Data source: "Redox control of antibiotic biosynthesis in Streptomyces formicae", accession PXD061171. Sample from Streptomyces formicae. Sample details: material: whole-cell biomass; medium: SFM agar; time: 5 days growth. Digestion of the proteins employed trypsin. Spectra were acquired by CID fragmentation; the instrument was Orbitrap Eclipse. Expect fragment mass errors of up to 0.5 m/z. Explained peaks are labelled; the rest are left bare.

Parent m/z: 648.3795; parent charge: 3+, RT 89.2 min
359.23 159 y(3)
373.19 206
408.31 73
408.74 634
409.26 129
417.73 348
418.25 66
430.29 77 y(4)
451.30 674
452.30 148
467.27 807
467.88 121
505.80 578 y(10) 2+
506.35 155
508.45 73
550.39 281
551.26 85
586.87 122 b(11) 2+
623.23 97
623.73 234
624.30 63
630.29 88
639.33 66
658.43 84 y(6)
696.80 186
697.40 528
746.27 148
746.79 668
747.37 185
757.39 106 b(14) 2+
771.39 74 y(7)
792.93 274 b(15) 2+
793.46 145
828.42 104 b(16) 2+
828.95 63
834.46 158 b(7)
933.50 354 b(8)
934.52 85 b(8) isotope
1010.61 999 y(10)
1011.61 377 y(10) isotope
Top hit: [TMTpro]-ATGAASAVPAALDLAALR, high
Modified residues: a TMTpro tag on the N-terminus
Chemical formula: C79[13C]7H148N22[15N]2O26
Theoretical neutral mass: 1942.1172 Da
Precursor error: -0.3 ppm
Share of listed intensity explained: 36%
Backbone bonds with an ion: 7 of 17
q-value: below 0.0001
Protein: Malonyl CoA-acyl carrier protein transacylase (KY5_7335, A0A291QLL4)
Measured neutral mass: 1942.117 Da
Order not shown by the fragments: A1-A7, P9-A11, D13-L14, L17-R18